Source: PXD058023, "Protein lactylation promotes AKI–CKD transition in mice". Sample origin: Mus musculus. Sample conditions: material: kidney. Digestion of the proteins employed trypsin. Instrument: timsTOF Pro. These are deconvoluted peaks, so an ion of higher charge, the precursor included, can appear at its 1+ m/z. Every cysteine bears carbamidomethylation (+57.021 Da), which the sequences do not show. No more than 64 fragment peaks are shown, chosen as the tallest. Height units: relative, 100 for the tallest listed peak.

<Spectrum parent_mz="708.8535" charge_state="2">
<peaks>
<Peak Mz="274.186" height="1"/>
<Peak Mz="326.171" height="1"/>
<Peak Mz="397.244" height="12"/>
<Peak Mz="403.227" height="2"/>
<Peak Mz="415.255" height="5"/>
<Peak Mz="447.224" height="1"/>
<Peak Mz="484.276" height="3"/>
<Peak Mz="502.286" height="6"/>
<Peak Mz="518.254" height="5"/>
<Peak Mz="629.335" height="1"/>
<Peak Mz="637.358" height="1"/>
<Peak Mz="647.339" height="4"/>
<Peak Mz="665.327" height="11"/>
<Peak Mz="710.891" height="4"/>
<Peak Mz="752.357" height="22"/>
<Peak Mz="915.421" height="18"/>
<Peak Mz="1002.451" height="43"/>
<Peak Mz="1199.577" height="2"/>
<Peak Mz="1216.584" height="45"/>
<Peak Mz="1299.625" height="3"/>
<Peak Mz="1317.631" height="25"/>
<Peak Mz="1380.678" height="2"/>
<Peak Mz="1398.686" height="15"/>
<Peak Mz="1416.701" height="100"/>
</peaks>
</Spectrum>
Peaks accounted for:
y2	274.186
b3-H2O	397.244
y3	403.227
b3	415.255
b4-H2O	484.276
b4	502.286
y4	518.254
b5-H2O	647.339
y5	665.327
y6	752.357
y7	915.421
y8	1002.451
y9	1216.584
y10-H2O	1299.625
y10	1317.631
p	1416.701
What it could be:
- VTK[+86.0368]SYSFDEVR (confidence 0.90)
Molecular formula: C63H97N15O22
Calculated mass: 1415.6933 Da
Matched intensity: 91%
Backbone bonds with an ion: 9 of 10
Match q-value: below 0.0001
Protein: Nicotinamide phosphoribosyltransferase (Nampt, Q99KQ4)
Location: 467-477